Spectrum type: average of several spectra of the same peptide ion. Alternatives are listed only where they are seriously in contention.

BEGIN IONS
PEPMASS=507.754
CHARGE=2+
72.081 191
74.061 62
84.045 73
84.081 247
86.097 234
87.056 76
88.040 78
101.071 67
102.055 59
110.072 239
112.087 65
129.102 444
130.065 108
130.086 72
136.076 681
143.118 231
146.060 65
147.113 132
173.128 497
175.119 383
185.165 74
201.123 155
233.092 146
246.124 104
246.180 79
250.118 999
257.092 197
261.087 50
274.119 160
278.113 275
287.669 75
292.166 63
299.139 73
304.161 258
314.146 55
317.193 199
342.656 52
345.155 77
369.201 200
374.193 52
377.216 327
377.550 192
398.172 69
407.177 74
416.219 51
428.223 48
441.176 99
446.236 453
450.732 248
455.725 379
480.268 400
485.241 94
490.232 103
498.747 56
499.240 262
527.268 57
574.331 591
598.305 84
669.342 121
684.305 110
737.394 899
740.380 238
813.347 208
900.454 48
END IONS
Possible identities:
- NYYKEAAR | 99%
Calculated mass: 1013.4930 Da
Intensity explained: 49%
Bonds covered: 6 of 7
Protein: Small ribosomal subunit protein uS4 (rpsD, P0A7V8)
Residues: 74-81
Organism: Escherichia coli
Ion assignments: 175.12 = y1; 317.19 = y3; 446.24 = y4; 574.33 = y5; 287.67 = y5 2+; 737.39 = y6; 369.20 = y6 2+; 900.45 = y7; 450.73 = y7 2+; 278.11 = b2; 441.18 = b3; 428.22 = y4-H2O; 261.09 = b2-NH3; 87.06 = a1; 250.12 = a2; 498.75 = precursor-H2O 2+; 499.24 = precursor-NH3 2+; 292.17 = internal YK; 84.05 = imm. E-H2O; 84.08 = imm. K-NH3; 102.06 = imm. E; 112.09 = imm. R-NH3; 136.08 = imm. Y

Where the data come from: The origin of the sample is Escherichia coli. Fragmentation | HCD.